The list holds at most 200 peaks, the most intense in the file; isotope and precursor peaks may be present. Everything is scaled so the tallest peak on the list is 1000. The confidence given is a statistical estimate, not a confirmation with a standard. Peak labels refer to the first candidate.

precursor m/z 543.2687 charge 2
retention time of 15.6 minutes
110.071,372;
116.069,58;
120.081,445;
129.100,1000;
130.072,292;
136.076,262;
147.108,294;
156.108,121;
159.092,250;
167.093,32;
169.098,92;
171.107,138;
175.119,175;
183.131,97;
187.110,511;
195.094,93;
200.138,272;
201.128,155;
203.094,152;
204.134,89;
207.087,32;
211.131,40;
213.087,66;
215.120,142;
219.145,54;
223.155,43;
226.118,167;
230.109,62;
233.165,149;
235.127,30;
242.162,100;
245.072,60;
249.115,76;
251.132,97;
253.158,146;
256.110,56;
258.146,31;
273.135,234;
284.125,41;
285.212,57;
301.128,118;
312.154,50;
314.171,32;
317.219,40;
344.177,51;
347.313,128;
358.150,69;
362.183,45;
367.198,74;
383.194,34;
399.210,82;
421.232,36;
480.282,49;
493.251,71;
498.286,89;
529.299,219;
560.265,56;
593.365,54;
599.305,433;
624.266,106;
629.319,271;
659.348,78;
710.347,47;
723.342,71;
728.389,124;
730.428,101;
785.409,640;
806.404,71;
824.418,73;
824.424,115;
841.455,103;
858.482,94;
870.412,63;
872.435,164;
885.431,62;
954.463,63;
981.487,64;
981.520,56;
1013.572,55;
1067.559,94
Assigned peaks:
- 175.119: y(1) +R
- 399.210: y(3) +SH
- 629.319: y(5) +MV
- 728.389: y(6) +V
- 785.409: y(7) +G
- 301.128: b(2) +NW
- 358.150: b(3) +G
- 954.463: y(8)-NH3
- 273.135: a(2)
- 110.071: H immonium
- 159.092: W immonium
Peptide candidates:
1. NWGVMVSHR (near certain, 99%)
Modifications: none
Elemental formula: C47H72N16O12S
Precursor mass error: -0.7 ppm
Matched intensity: 22%
Backbone bonds with an ion: 5 of 8
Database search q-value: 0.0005
Order not shown by the fragments: N1-W2, M5-V6, S7-H8

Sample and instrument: The proteins had been digested by trypsin.